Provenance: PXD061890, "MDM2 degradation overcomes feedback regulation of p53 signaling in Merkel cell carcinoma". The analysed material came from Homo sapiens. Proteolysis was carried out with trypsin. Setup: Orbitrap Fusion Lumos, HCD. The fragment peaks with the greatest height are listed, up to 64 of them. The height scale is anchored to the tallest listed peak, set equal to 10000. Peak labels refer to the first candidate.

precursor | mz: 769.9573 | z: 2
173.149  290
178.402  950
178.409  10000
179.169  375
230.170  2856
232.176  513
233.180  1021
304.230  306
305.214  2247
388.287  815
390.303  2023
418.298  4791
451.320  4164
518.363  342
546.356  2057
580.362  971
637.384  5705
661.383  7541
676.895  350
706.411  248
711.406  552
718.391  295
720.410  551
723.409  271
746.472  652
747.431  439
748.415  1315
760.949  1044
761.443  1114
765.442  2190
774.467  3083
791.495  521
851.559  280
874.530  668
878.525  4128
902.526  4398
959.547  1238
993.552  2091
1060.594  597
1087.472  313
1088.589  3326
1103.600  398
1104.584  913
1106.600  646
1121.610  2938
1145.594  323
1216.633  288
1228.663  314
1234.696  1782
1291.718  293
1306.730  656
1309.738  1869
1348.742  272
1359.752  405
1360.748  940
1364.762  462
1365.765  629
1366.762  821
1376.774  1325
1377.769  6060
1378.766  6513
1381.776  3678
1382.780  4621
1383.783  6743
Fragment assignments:
305.21,whole tag
390.30,a1
418.30,b1
451.32,y1
518.36,a2
546.36,b2
580.36,y2
637.38,y3
661.38,b3
746.47,a4
747.43,y4-H2O
748.42,y4-NH3
760.95,parent-H2O²⁺
761.44,parent-NH3²⁺
765.44,y4
774.47,b4
874.53,a5
878.53,y5
902.53,b5
959.55,b6
993.55,y6
1060.59,a7
1088.59,b7
1103.60,y7-H2O
1104.58,y7-NH3
1121.61,y7
Proposed peptide: [TMTpro]-LQDLQGEK[TMTpro] 99%
Modified residues: a TMTpro tag on the N-terminus and a TMTpro tag on K8 | Mass error: +2.6 ppm | Cleavages seen: 7 of 7 | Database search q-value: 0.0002 | Protein match: Protein diaphanous homolog 1 (DIAPH1, O60610) | Location: 513-520 | Species: Homo sapiens | Measured neutral mass: 1537.900 Da